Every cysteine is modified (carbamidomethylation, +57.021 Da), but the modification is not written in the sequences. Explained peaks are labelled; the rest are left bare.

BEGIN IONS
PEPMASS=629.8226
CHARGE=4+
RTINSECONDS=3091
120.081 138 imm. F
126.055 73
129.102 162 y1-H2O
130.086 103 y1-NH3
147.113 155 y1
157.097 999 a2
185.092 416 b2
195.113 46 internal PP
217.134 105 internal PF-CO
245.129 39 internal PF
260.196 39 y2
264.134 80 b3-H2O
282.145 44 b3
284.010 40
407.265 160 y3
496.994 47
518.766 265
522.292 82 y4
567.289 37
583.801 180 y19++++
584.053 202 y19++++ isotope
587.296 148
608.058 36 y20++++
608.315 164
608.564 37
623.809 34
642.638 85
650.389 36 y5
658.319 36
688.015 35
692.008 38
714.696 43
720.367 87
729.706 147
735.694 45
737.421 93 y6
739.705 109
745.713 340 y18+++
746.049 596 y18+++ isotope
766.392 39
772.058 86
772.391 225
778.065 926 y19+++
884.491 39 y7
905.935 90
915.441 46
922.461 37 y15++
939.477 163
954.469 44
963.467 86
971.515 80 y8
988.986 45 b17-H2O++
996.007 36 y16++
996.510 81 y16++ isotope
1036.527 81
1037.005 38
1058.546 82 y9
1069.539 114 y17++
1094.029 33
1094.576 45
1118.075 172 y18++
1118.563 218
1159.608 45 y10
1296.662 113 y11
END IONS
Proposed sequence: SPPPFFYRLDHTSSFSKDFLK
Posterior probability: 0.99
Molecular formula: C120H170N28O32
Mass error: +3.1 ppm
Share of listed intensity explained: 69%
Cleavages seen: 17 of 20
Source protein: Protein phosphatase Slingshot homolog 1 (SSH1, Q8WYL5)
Position in protein: 897-917
Neutral mass: 2515.261 Da
Residues whose order the peaks leave open: Y7-D10

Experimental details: The sample analysed here came from Homo sapiens. Digestion was done with trypsin. MS/MS fragmentation: HCD.